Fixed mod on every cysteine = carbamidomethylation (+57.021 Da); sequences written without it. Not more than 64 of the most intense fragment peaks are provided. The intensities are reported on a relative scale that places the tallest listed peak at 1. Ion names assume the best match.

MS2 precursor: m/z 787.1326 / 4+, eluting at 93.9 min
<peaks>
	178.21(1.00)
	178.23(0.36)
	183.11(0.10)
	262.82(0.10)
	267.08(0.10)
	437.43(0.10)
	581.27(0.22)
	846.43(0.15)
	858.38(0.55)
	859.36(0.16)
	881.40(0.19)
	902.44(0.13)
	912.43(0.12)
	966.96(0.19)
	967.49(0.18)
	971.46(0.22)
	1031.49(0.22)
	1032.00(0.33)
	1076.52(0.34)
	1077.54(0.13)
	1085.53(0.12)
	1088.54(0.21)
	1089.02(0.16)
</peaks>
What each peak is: y4 at 581.27, y6 +NY at 858.38, y7 +I at 971.46, b16^2+ at 902.44, b17^2+ +E at 966.96, b18^2+ +E at 1031.49, b18^2+ iso1 at 1032.00
Putative IDs:
1) LAQM[Oxidation]CGLHIVVHADELEELINYYQDR	weak
Precursor neutral mass: 3144.501 Da

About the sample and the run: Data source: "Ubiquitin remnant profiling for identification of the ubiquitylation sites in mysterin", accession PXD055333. The sample comes from Homo sapiens. Conditions of this sample: strain: HEK293T; material: cells; genotype: mysterin RING finger mutant (H4014N) overexpression; extract: K-ε-GG ubiquitin remnant peptide enrichment. Enzymatic digestion was performed using trypsin. How were the spectra acquired? On Orbitrap Fusion Lumos, using HCD.